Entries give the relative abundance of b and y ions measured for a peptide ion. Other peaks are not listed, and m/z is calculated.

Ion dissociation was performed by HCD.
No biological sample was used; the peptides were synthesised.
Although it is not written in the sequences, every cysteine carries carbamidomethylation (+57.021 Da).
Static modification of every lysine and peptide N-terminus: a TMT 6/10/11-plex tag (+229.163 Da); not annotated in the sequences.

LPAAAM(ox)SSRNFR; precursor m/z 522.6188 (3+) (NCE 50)
[
[175.119] 470 "y1",
[296.669] 70 "y4^2",
[322.187] 110 "y2",
[340.185] 230 "y5^2",
[343.254] 999 "b1",
[383.701] 60 "y6^2",
[436.230] 190 "y3",
[440.307] 120 "b2",
[511.344] 490 "b3",
[528.256] 20 "y9^2",
[582.381] 280 "b4",
[653.418] 70 "b5",
[679.363] 30 "y5",
[766.395] 20 "y6"
]

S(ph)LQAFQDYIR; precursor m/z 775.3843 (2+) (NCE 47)
[
[175.119] 999 "y1",
[288.203] 150 "y2",
[397.169] 110 "b1",
[451.266] 789 "y3",
[510.253] 20 "b2",
[566.293] 50 "y4",
[638.311] 80 "b3",
[694.352] 40 "y5",
[709.348] 80 "b4",
[841.420] 40 "y6",
[912.457] 60 "y7",
[1040.516] 20 "y8",
[1153.600] 20 "y9"
]

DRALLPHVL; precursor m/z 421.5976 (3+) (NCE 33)
[
[132.102] 60 "y1",
[231.170] 70 "y2",
[251.153] 20 "b2^2",
[286.671] 20 "b3^2",
[343.213] 110 "b4^2",
[368.229] 20 "y3",
[399.755] 799 "b5^2",
[448.282] 999 "b6^2",
[465.282] 10 "y4",
[516.811] 619 "b7^2",
[566.345] 20 "b8^2",
[685.419] 10 "b4",
[798.503] 80 "b5",
[895.556] 10 "b6"
]

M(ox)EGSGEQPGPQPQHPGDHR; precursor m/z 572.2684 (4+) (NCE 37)
[
[175.119] 190 "y1",
[291.143] 70 "y5^2",
[312.178] 999 "y2",
[359.673] 30 "y6^2",
[377.206] 100 "b1",
[441.550] 40 "y12^3",
[472.228] 140 "y8^2",
[484.226] 50 "y4",
[506.248] 110 "b2",
[527.250] 20 "y14^3",
[563.270] 180 "b3",
[581.279] 420 "y5",
[584.784] 90 "y10^2",
[613.295] 110 "y11^2",
[650.302] 260 "b4",
[661.821] 210 "y12^2",
[707.323] 350 "b5",
[718.338] 130 "y6",
[790.372] 30 "y14^2",
[836.366] 260 "b6",
[846.397] 40 "y7",
[853.394] 30 "b14^2",
[943.449] 390 "y8",
[964.424] 80 "b7",
[1225.582] 10 "y11"
]

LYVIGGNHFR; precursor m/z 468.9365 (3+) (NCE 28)
[
[175.119] 40 "y1",
[230.127] 50 "y3^2",
[287.148] 20 "y4^2",
[315.659] 80 "y5^2",
[322.187] 80 "y2",
[343.254] 100 "b1",
[344.170] 270 "y6^2",
[400.712] 170 "y7^2",
[459.246] 70 "y3",
[506.318] 579 "b2",
[542.311] 20 "b8^2",
[573.289] 50 "y4",
[605.386] 999 "b3",
[630.311] 130 "y5",
[687.332] 849 "y6",
[718.470] 80 "b4",
[775.492] 30 "b5",
[800.416] 160 "y7",
[832.513] 20 "b6",
[946.556] 30 "b7"
]

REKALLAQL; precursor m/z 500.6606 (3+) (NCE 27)
[
[132.102] 457 "y1",
[260.160] 171 "y2",
[331.198] 86 "y3",
[444.282] 171 "y4",
[472.308] 114 "b4^2",
[528.850] 228 "b5^2",
[585.392] 628 "b6^2",
[620.911] 999 "b7^2",
[684.940] 656 "b8^2"
]

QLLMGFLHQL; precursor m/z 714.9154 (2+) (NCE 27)
[
[260.160] 130 "y2",
[358.229] 50 "b1",
[397.219] 350 "y3",
[471.313] 30 "b2",
[510.303] 50 "y4",
[584.397] 50 "b3",
[585.339] 589 "b8^2",
[649.368] 999 "b9^2",
[772.459] 80 "b5",
[845.434] 20 "y7",
[919.527] 230 "b6",
[1032.611] 490 "b7",
[1071.602] 30 "y9",
[1169.670] 110 "b8"
]

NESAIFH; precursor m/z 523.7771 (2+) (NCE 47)
[
[156.077] 949 "y1",
[303.145] 70 "y2",
[344.213] 200 "b1",
[473.256] 440 "b2",
[560.288] 999 "b3",
[631.325] 639 "b4",
[744.409] 60 "b5"
]

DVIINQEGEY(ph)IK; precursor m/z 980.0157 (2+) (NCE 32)
[
[345.197] 539 "b1",
[376.276] 669 "y1",
[444.266] 719 "b2",
[489.360] 190 "y2",
[557.350] 999 "b3",
[670.434] 649 "b4",
[732.389] 150 "y3",
[784.477] 310 "b5",
[861.432] 50 "y4",
[912.535] 200 "b6",
[918.453] 490 "y5",
[1041.578] 270 "b7",
[1047.496] 90 "y6",
[1098.599] 50 "b8",
[1175.555] 20 "y7",
[1227.642] 100 "b9",
[1289.598] 280 "y8",
[1402.682] 260 "y9",
[1470.672] 80 "b10",
[1515.766] 90 "y10",
[1583.756] 70 "b11",
[1614.834] 50 "y11"
]